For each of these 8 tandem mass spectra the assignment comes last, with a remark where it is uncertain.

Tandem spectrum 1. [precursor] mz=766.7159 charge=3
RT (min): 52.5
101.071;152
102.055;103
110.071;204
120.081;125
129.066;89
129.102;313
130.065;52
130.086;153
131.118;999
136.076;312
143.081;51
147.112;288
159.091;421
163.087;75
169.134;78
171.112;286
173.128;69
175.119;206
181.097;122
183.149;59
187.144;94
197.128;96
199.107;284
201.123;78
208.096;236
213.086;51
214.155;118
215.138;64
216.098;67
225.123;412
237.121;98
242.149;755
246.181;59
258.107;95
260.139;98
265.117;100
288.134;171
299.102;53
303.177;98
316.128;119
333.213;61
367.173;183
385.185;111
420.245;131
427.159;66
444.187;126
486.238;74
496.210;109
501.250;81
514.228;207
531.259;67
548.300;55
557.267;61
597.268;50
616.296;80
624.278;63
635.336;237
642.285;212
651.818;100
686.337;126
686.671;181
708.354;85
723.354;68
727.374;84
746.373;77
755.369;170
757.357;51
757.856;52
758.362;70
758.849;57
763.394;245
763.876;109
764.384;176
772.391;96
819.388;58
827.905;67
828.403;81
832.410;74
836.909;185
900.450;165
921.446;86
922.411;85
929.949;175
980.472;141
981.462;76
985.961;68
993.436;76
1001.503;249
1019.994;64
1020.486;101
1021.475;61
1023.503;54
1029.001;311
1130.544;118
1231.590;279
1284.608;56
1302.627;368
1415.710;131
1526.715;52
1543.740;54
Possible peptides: no reliable match

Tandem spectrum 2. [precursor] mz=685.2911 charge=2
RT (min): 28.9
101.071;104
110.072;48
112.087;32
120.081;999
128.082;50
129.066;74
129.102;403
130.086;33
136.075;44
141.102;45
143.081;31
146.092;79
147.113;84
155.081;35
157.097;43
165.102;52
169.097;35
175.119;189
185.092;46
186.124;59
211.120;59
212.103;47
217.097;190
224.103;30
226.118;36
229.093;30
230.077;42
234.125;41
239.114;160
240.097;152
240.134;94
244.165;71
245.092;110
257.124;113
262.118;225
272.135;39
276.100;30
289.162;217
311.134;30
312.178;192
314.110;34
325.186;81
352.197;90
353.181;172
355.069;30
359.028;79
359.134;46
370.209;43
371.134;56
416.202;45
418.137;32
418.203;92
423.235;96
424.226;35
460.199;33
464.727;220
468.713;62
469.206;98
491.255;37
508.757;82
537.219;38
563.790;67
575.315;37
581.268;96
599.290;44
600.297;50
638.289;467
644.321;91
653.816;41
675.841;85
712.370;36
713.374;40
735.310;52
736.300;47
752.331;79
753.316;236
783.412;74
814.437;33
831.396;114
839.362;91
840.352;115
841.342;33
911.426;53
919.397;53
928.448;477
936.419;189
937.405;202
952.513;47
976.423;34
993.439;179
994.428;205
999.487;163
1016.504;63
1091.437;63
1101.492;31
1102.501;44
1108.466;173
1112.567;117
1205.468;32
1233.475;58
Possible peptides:
#1 FNNGPSN(+0.98)GYENR [50%]
#2 FNN(+0.98)GPSNGYENR [45%]
Peaks accounted for (first sequence): 112.09 is R-NH3 immonium, 120.08 is F immonium, 136.08 is Y immonium, 175.12 is y1, 234.13 is a2, 245.09 is b2-NH3, 262.12 is b2, 272.14 is y2-NH3, 289.16 is y2, 359.13 is b3-NH3, 418.20 is y3, 460.20 is y8-H2O^2, 469.21 is y8^2, 581.27 is y4, 638.29 is y5, 735.31 is y6-H2O, 753.32 is y6, 840.35 is y7, 919.40 is y8-H2O, 937.41 is y8, 994.43 is y9, 1091.44 is y10-NH3, 1108.47 is y10

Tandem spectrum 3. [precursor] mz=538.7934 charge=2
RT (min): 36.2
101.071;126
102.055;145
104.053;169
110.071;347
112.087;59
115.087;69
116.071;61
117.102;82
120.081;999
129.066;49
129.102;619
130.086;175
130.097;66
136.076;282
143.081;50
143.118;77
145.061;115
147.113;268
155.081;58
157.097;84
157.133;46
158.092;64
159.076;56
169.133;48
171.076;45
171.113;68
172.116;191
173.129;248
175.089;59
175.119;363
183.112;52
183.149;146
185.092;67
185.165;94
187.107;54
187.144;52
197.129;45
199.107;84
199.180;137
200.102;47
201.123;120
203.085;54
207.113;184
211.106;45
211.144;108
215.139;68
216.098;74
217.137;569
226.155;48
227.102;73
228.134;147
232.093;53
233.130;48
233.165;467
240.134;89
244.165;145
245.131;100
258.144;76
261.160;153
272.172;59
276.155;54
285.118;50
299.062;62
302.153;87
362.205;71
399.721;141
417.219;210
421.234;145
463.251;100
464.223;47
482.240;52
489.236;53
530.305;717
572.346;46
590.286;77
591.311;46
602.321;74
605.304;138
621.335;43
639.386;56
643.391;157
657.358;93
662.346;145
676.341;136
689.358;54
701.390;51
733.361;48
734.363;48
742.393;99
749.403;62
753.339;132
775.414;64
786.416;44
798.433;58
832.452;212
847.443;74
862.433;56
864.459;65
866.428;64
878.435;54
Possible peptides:
#1 MIGIAQTGTGK [95%]
Share of listed intensity explained: 22%; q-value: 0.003; Specificity: one end was not made by the enzyme
Peaks accounted for: 101.07 is Q immonium, 104.05 is M immonium, 129.10 is y1-H2O, 130.09 is y1-NH3, 147.11 is y1, 187.11 is y2-NH3, 217.14 is a2, 245.13 is b2, 302.15 is b3, 362.21 is y4, 463.25 is y5, 591.31 is y6, 662.35 is y7, 832.45 is y9

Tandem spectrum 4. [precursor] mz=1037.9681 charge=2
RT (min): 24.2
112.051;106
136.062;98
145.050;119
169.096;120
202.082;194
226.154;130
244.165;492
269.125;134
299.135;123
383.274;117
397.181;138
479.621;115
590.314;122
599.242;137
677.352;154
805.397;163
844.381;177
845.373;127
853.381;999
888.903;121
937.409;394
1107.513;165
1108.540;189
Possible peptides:
#1 NSPAPGN(+0.98)QSNGSSAGASGTSTPK [65%]
#2 NSPAPGNQ(+0.98)SNGSSAGASGTSTPK [15%]
#3 NSPAPGNQSN(+0.98)GSSAGASGTSTPK [10%]
Peaks accounted for (first sequence): 169.10 is PA internal, 202.08 is b2, 226.15 is y2-H2O, 244.17 is y2, 299.14 is b3, 590.31 is y6, 599.24 is PGN(+0.98)QSN internal, 677.35 is y7, 805.40 is y9, 844.38 is y19-H2O^2, 853.38 is y19^2, 888.90 is y20^2

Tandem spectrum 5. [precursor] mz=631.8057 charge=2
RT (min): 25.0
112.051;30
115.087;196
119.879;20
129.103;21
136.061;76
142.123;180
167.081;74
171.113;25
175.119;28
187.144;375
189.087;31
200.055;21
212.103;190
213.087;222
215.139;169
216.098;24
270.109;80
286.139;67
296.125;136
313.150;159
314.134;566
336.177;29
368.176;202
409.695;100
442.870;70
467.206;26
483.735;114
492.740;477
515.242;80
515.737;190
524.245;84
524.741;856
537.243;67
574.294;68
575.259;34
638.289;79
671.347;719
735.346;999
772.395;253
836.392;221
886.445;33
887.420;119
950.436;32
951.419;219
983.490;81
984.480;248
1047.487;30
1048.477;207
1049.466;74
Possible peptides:
#1 ITPN(+0.98)TPTSQM(+15.99)R [99%]
Share of listed intensity explained: 80%; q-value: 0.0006
Peaks accounted for: 175.12 is y1, 187.14 is a2, 189.09 is TS internal, 213.09 is PN(+0.98) internal, 215.14 is b2, 216.10 is SQ internal, 286.14 is PTS internal, 296.13 is TPN(+0.98)-H2O internal, 314.13 is TPN(+0.98) internal, 336.18 is y6-CH4SO^2, 368.18 is y6^2, 409.70 is y7-H2O^2, 467.21 is y8-H2O^2, 492.74 is y9-CH4SO^2, 515.74 is y9-H2O^2, 524.74 is y9^2, 537.24 is y4, 574.29 is y5-CH4SO, 575.26 is y10^2, 638.29 is y5, 671.35 is y6-CH4SO, 735.35 is y6, 772.40 is y7-CH4SO, 836.39 is y7, 887.42 is y8-CH4SO, 951.42 is y8, 984.48 is y9-CH4SO, 1048.48 is y9

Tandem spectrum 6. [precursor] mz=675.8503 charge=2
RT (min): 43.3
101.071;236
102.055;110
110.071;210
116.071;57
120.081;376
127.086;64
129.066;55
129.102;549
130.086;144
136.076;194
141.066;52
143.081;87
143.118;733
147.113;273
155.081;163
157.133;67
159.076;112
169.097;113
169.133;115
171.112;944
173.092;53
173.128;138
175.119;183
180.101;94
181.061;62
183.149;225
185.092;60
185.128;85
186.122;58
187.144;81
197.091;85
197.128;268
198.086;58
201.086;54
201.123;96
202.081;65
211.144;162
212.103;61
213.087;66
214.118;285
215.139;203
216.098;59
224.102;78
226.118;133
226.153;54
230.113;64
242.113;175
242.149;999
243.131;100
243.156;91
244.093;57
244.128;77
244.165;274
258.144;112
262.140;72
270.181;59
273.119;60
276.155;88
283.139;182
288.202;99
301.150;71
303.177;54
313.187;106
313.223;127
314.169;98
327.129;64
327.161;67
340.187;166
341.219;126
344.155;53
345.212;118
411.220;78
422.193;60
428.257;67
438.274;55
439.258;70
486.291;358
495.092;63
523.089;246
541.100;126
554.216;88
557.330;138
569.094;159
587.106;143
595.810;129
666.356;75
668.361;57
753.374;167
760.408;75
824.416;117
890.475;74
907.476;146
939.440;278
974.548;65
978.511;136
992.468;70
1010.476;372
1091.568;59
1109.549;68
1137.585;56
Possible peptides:
#1 AVAVAN(+0.98)ASSSFTPK [99%]
Share of listed intensity explained: 40%; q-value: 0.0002
Peaks accounted for: 120.08 is F immonium, 129.10 is y1-H2O, 130.09 is y1-NH3, 143.12 is a2, 147.11 is y1, 171.11 is b2, 226.15 is y2-H2O, 242.15 is b3, 244.17 is y2, 270.18 is VAV internal, 313.22 is a4, 341.22 is b4, 345.21 is y3, 753.37 is y7, 824.42 is y8, 939.44 is y9, 992.47 is y10-H2O, 1010.48 is y10, 1109.55 is y11

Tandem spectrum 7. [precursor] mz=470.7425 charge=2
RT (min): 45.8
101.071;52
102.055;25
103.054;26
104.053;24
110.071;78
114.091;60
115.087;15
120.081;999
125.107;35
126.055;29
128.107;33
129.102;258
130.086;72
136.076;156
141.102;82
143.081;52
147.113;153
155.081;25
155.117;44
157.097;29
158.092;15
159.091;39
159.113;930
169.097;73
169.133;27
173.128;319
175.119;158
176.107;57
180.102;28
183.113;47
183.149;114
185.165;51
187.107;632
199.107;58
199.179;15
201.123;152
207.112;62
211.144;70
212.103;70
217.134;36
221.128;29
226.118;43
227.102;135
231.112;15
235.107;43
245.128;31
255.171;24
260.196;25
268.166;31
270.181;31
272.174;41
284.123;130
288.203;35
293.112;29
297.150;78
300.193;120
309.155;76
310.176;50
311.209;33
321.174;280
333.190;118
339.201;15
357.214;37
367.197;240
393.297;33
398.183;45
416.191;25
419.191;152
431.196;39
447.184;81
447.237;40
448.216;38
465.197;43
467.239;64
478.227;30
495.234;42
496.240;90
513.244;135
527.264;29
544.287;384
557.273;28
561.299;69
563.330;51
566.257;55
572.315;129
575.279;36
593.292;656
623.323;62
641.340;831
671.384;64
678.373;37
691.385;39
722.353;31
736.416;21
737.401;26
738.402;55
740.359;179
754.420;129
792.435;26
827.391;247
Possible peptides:
#1 LSFM(+15.99)ADLK [99%]
Share of listed intensity explained: 31%; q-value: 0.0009; Specificity: one end was not made by the enzyme
Peaks accounted for: 104.05 is M immonium, 120.08 is F immonium, 129.10 is y1-H2O, 130.09 is y1-NH3, 147.11 is y1, 173.13 is a2, 183.11 is b2-H2O, 201.12 is b2, 260.20 is y2, 297.15 is y5^2, 357.21 is y3-H2O, 566.26 is b5, 575.28 is y5-H2O, 593.29 is y5, 722.35 is y6-H2O, 740.36 is y6, 827.39 is y7

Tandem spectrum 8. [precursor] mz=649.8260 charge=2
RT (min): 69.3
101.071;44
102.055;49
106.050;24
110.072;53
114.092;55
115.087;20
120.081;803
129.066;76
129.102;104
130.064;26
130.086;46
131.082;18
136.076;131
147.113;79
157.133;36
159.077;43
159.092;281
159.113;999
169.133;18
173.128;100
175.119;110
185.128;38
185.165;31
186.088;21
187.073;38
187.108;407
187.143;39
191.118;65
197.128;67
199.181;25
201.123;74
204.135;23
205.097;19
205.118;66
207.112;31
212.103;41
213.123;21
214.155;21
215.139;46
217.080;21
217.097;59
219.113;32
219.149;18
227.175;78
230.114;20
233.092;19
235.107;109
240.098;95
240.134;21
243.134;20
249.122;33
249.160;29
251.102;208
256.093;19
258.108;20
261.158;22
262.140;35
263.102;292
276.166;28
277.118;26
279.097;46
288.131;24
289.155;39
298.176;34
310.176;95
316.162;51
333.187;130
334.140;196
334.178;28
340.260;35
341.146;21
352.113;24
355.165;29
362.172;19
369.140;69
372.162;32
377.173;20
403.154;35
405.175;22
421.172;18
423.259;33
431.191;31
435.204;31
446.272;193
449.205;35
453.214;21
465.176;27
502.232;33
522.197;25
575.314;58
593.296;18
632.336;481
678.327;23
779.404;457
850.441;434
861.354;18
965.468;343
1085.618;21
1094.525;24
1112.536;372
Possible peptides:
#1 SVFDAFGEIGTR [90%]
Share of listed intensity explained: 66%; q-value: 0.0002; Specificity: one end was not made by the enzyme
Peaks accounted for: 102.06 is E immonium, 120.08 is F immonium, 131.08 is GT-CO internal, 159.08 is GT internal, 159.11 is a2, 175.12 is y1, 187.07 is DA internal, 187.11 is b2, 191.12 is AF-CO internal, 205.10 is FG internal, 215.14 is EI-CO internal, 219.11 is AF internal, 235.11 is FD-CO internal, 243.13 is EI internal, 263.10 is FD internal, 276.17 is y2, 316.16 is b3-H2O, 333.19 is y3, 334.14 is FDA internal, 334.18 is b3, 362.17 is VFD internal, 405.18 is AFGE internal, 431.19 is b4-H2O, 446.27 is y4, 449.21 is b4, 502.23 is b5-H2O, 575.31 is y5, 632.34 is y6, 779.40 is y7, 850.44 is y8, 965.47 is y9, 1094.53 is y10-H2O, 1112.54 is y10

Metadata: Organism(s): Drosophila melanogaster. Proteins were cut into peptides with trypsin. The instrument was Q Exactive, and the fragmentation method was HCD.